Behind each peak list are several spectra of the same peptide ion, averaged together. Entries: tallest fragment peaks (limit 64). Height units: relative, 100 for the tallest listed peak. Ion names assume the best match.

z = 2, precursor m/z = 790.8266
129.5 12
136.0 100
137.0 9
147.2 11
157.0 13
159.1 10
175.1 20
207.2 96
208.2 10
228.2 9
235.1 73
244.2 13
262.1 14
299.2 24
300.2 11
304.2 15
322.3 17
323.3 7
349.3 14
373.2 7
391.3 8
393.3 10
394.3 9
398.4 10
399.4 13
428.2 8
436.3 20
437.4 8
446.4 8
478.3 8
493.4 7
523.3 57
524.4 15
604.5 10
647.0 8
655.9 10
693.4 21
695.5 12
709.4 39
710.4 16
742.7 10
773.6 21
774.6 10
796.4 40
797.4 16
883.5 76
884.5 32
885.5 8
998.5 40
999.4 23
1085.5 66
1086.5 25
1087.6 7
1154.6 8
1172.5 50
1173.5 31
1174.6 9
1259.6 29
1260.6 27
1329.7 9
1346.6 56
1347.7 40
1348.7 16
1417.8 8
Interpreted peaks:
  175.1 y1
  262.1 y2
  349.3 y3
  436.3 y4
  523.3 y5
  709.4 y6
  796.4 y7
  883.5 y8
  998.5 y9
  1085.5 y10
  1172.5 y11
  1259.6 y12
  1346.6 y13
  1417.8 y14
  235.1 b2
  322.3 b3
  244.2 y2-H2O
  1154.6 y11-H2O
  1329.7 y13-NH3
  304.2 b3-H2O
  391.3 b4-H2O
  478.3 b5-H2O
  207.2 a2
  159.1 immonium W
  437.4 y4 iso1
  524.4 y5 iso1
  710.4 y6 iso1
  797.4 y7 iso1
  884.5 y8 iso1
  999.4 y9 iso1
  1086.5 y10 iso1
  1173.5 y11 iso1
  1260.6 y12 iso1
  1347.7 y13 iso1
Peptide matches:
1. YASSSSDSSWSSSSR, 0.99
Modifications: none; Theoretical neutral mass: 1579.6387 Da; Intensity explained: 71%; Backbone bonds with an ion: 14 of 14; Stretches of unproven order: none

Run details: Source organism: Zea mays. Fragmentation type: HCD. Fragment m/z values are accurate only to about 0.5.